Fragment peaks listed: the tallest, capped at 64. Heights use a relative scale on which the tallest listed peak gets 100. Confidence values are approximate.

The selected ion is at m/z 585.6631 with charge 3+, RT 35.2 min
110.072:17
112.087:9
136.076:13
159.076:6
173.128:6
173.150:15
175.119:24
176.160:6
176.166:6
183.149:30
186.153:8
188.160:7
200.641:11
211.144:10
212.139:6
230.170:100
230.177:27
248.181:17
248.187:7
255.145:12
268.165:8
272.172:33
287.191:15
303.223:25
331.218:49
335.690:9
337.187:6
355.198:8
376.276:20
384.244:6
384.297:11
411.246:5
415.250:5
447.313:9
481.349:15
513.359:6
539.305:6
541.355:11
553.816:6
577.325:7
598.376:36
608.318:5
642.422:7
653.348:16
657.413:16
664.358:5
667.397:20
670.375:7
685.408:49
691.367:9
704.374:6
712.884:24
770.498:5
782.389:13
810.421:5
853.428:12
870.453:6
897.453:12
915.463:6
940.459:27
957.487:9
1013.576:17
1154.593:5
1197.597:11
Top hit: (tmt)-TPLGSISAENQRPR
Estimated probability: 0.99
Precursor mass error: +2.1 ppm
Share of listed intensity explained: 66%
Cleavages seen: 10 of 13
Source protein: Protein TANC1 (TANC1, Q9C0D5)
Protein positions: 478-491
Species: Homo sapiens
Measured neutral mass: 1753.967 Da
Order not fixed by the main ion series: A8-E9, N10-R12
Labelled peaks:
110.072:17 [?]
112.087:9 [imm. R-NH3]
136.076:13 [?]
159.076:6 [internal SA]
173.128:6 [?]
173.150:15 [?]
175.119:24 [y1+]
176.160:6 [?]
176.166:6 [?]
183.149:30 [internal PL-CO]
186.153:8 [?]
188.160:7 [?]
200.641:11 [?]
211.144:10 [internal PL]
212.139:6 [?]
230.170:100 [tag ion]
230.177:27 [?]
248.181:17 [?]
248.187:7 [?]
255.145:12 [y2-NH3+]
268.165:8 [internal PLG]
272.172:33 [y2+]
287.191:15 [?]
303.223:25 [a1+]
331.218:49 [b1+]
335.690:9 [y5++]
337.187:6 [?]
355.198:8 [internal PLGS]
376.276:20 [?]
384.244:6 [?]
384.297:11 [?]
411.246:5 [y3-NH3+]
415.250:5 [?]
447.313:9 [?]
481.349:15 [?]
513.359:6 [a3+]
539.305:6 [y4-NH3+]
541.355:11 [b3+]
553.816:6 [?]
577.325:7 [?]
598.376:36 [b4+]
608.318:5 [?]
642.422:7 [?]
653.348:16 [y5-NH3+]
657.413:16 [a5+]
664.358:5 [y12++]
667.397:20 [b5-H2O+]
670.375:7 [y5+]
685.408:49 [b5+]
691.367:9 [?]
704.374:6 [y13-NH3++]
712.884:24 [y13++]
770.498:5 [?]
782.389:13 [y6-NH3+]
810.421:5 [?]
853.428:12 [y7-NH3+]
870.453:6 [y7+]
897.453:12 [?]
915.463:6 [?]
940.459:27 [y8-NH3+]
957.487:9 [y8+]
1013.576:17 [?]
1154.593:5 [?]
1197.597:11 [y11-NH3+]

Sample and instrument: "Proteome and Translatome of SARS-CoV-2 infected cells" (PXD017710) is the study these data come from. The material is from Homo sapiens. Sample details: run type: fraction series; material: cells; fraction: 5. The proteins were cleaved with trypsin. Precursors were fragmented using HCD; instrument: Q Exactive HF.